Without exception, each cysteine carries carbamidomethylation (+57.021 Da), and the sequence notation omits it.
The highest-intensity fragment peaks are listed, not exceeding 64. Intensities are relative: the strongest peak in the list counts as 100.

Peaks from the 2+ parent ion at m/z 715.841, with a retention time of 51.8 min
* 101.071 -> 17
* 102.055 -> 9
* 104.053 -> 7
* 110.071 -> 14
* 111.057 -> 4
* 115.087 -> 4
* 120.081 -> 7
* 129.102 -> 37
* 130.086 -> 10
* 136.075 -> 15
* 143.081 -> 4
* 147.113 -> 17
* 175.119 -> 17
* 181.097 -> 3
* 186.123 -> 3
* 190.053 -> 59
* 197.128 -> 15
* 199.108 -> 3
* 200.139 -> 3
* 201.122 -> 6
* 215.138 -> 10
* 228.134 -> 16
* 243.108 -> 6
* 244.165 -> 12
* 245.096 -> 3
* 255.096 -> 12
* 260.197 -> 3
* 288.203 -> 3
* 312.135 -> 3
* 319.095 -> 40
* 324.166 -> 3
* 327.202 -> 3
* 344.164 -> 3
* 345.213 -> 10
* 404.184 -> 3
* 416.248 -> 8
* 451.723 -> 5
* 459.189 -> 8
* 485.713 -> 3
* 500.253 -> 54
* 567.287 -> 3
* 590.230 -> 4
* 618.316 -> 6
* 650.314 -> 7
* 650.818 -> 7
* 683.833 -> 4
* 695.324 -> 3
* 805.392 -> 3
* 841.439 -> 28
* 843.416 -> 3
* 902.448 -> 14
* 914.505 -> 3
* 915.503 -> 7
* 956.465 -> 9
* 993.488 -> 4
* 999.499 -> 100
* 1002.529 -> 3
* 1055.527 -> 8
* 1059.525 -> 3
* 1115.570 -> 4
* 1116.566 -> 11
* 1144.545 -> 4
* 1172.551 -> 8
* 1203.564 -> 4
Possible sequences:
1. MPM(+15.99)VDPEAQAPTK (75%)
2. M(+15.99)PMVDPEAQAPTK (15%)
Fragment assignments (first sequence):
129.10	y1-H2O
841.44	y8
101.07	imm. Q
147.11	y1
130.09	y1-NH3
345.21	y3
956.47	y9
102.06	imm. E
416.25	y4
1055.53	y10
650.82	y12++ isotope
650.31	y12++
104.05	imm. M
618.32	y12-CH4SO++
683.83	precursor-CH4SO++
590.23	b5
327.20	y3-H2O
312.14	b3-CH4SO

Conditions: The sample comes from Mus musculus. Conditions of this sample: material: whole brain; genotype: wild type (Grb2 fl/fl control). Protein cleavage by trypsin. MS instrument: Q Exactive Plus | fragmentation: HCD.